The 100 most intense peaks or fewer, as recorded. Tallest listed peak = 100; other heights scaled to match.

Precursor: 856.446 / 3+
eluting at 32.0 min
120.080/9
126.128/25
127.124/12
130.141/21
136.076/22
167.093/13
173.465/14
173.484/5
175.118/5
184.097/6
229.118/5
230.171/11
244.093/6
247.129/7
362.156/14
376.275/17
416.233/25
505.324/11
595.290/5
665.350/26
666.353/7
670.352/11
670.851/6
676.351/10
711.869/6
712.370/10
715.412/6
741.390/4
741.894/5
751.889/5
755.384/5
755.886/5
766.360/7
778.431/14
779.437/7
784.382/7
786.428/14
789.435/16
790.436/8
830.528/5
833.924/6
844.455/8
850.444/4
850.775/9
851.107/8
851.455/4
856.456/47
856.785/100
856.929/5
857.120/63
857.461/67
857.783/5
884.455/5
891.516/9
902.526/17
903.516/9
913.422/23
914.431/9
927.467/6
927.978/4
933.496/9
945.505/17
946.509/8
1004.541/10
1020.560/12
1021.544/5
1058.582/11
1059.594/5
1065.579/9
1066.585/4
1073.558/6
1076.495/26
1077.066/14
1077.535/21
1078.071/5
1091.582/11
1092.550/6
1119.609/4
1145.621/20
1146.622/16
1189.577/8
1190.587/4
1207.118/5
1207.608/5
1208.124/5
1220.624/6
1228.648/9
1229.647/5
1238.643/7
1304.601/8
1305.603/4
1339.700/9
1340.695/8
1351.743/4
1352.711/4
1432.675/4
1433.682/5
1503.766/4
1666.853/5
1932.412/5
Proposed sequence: [TMT6plex]-ADPYLLYYH[Carbamidomethyl]SITESISGPVR
Confidence: good
Formula: C115[13C]4H180N27[15N]O35; Backbone bonds with an ion: 12 of 19; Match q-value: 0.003; From protein: Pherophorin domain-containing protein (CHLRE_12g551552v5, A0A2K3D739); Position in protein: 106-125; Precursor neutral mass: 2566.316 Da; Stretches of unproven order: A1-D2, P3-Y4, S14-V19
Peaks accounted for:
| m/z | ion |
|---|---|
| 126.128 | tag reporter |
| 127.124 | tag reporter |
| 130.141 | tag reporter |
| 136.076 | Imm-Y |
| 175.118 | y1 |
| 230.171 | whole tag |
| 416.233 | b2 |
| 670.352 | y12 2+ |
| 670.851 | y12 2+ M+1 |
| 676.351 | b4 |
| 711.869 | b9 2+ |
| 712.370 | b9 2+ M+1 |
| 715.412 | y7 |
| 751.889 | y13 2+ |
| 755.384 | b10 2+ |
| 755.886 | b10 2+ M+1 |
| 789.435 | b5 |
| 790.436 | b5 M+1 |
| 844.455 | y8 |
| 850.444 | p-H2O 3+ |
| 850.775 | p-NH3 3+ |
| 851.107 | p-NH3 3+ M+1 |
| 856.456 | p 3+ |
| 856.785 | p 3+ M+1 |
| 857.120 | p 3+ M+2 |
| 857.461 | p 3+ M+3 |
| 902.526 | b6 |
| 945.505 | y9 |
| 946.509 | y9 M+1 |
| 1058.582 | y10 |
| 1059.594 | y10 M+1 |
| 1065.579 | b7 |
| 1066.585 | b7 M+1 |
| 1145.621 | y11 |
| 1146.622 | y11 M+1 |
| 1228.648 | b8 |
| 1229.647 | b8 M+1 |
| 1339.700 | y12 |
| 1340.695 | y12 M+1 |

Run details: The sample derives from Chlamydomonas reinhardtii. Conditions of this sample: material: extracellular vesicles from culture medium. Digestion protease: trypsin. Fragmentation was carried out by HCD, with Orbitrap Fusion as the instrument.